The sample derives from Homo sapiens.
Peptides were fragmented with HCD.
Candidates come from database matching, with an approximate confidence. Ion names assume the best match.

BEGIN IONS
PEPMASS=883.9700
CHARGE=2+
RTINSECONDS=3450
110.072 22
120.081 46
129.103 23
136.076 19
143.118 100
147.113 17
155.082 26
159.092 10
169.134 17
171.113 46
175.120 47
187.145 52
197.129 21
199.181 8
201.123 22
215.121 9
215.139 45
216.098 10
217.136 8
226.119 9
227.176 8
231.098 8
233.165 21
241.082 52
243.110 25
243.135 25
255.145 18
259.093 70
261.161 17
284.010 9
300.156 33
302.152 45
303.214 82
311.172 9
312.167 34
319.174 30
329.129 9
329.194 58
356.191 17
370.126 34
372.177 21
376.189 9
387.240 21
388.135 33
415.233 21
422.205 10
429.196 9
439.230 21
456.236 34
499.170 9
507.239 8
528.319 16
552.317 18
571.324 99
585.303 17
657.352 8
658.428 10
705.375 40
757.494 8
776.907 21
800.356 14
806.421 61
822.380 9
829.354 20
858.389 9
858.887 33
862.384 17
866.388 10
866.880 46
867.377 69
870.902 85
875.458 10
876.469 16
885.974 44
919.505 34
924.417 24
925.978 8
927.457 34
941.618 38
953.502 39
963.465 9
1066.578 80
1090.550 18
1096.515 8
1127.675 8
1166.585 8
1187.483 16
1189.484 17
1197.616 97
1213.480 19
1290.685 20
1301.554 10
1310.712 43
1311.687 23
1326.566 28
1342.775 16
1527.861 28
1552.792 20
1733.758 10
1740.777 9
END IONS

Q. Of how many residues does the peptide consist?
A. The peptide has 16 residues.

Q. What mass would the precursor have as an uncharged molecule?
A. 1765.925 Da; that is (m/z − 1.00728) times 2.

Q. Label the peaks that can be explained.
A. 175.120: y1; 303.214: y2; 705.375: y6; 806.421: y7; 919.505: y8; 1066.578: y9; 1197.616: y10; 1310.712: y11; 1552.792: y14; 776.907: y14(2+); 215.139: b2; 197.129: b2-H2O; 311.172: b4-H2O; 439.230: b5-H2O; 552.317: b6-H2O; 187.145: a2; 875.458: precursor-NH3(2+); 243.110: internal GGQ; 356.191: internal IGGQ; 120.081: imm. F

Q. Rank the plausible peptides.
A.
1) TIGGQIMFLTGMVDKR - confident

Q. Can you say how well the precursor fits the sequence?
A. Calc. m/z 883.9682, error +2.0 ppm.

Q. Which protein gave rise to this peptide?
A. Eukaryotic peptide chain release factor GTP-binding subunit ERF3B (GSPT2, Q8IYD1), residues 218 to 233.

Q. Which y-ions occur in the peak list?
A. y1, y2, y6, y7, y8, y9, y10, y11 and y14.